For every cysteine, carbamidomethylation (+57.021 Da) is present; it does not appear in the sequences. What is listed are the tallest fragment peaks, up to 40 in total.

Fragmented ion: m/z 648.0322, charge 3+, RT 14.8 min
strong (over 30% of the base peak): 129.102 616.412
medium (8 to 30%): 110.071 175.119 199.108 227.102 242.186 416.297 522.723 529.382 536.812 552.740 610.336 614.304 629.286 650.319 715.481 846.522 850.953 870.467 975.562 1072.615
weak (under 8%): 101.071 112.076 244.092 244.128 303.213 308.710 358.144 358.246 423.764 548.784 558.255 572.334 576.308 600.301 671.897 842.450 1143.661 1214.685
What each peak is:
y1	175.12
y2	303.21
y3	416.30
y4	529.38
y5	616.41
y5++	308.71
y6	715.48
y6++	358.25
y7	846.52
y7++	423.76
y8	975.56
y9	1072.62
y9++	536.81
y10	1143.66
y10++	572.33
y11	1214.69
y12++	671.90
y15++	850.95
y16+++	610.34
b2	242.19
b5	600.30
b8	870.47
b10++	548.78
b11++	614.30
internal PE-CO	199.11
internal PE	227.10
internal DQ	244.09
internal KD	244.13
internal PEM	358.14
immonium Q	101.07
Interpretation: LKDQDKAAPEMVSLLKR (prob. 0.99)
Chemical formula: C84H148N24O26S
Protein: Glutaryl-CoA dehydrogenase, mitochondrial (GCDH, Q92947)
Protein positions: 356-372
Species: Homo sapiens
Order taken from the database: D3-D5

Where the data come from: The sample was obtained from Homo sapiens. Digestion of the proteins employed trypsin. Fragmentation method: HCD.